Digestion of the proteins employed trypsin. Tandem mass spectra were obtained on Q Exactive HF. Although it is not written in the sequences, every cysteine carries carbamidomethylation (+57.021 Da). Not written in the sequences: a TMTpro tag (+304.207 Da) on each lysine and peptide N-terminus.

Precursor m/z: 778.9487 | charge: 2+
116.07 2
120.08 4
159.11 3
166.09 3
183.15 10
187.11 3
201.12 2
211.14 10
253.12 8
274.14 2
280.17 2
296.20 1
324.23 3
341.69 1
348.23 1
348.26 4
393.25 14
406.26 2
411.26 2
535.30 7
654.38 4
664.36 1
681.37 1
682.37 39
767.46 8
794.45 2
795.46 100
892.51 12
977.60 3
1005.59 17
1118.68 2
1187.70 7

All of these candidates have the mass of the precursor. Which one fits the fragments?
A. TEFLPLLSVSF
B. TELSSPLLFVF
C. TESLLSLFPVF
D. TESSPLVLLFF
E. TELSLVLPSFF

A, peptide TEFLPLLSVSF.

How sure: near certain
Assignments: 795.46 (b4), 682.37 (b3), 1005.59 (b6), 892.51 (b5), 183.15 (int LP-CO), 211.14 (int LP), 767.46 (a4), 253.12 (y2), 535.30 (b2), 1187.70 (b8-H2O), 120.08 (imm. F), 654.38 (a3), 166.09 (y1), 187.11 (int SV), 159.11 (int SV-CO), 324.23 (int LPL), 977.60 (a6), 411.26 (int PLLS), 1118.68 (b7), 406.26 (b1), 274.14 (int SVS), 201.12 (int LS), 664.36 (b3-H2O)